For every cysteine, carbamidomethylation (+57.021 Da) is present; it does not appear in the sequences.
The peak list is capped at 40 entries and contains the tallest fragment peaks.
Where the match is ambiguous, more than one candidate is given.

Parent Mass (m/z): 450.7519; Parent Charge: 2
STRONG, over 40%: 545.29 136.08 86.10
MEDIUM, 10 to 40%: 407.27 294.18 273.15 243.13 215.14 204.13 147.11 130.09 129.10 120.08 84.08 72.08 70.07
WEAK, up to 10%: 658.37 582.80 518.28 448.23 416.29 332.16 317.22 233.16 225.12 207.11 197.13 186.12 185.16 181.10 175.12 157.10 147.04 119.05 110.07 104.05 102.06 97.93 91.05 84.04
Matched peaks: y1 +R 175.12 | y3 +CL 448.23 | y4 +P 545.29 | y4++ 273.15 | y5 +L 658.37 | b2 +EL 243.13 | b2-H2O 225.12 | a1 102.06 | a2 215.14 | Imm-P 70.07 | Imm-E-H2O 84.04 | Imm-L/I 86.10
Peptide candidates:
- ELLPCLR (95%)
Chemical formula: C39H69N11O11S; Matched intensity: 44%; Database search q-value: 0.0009; Taxon: Nematostella vectensis; Observed mass: 899.489 Da

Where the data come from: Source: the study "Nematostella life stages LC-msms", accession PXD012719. The biological source of the sample is Nematostella vectensis. The enzyme used for digestion was trypsin. Instrument and fragmentation method: Q Exactive, HCD.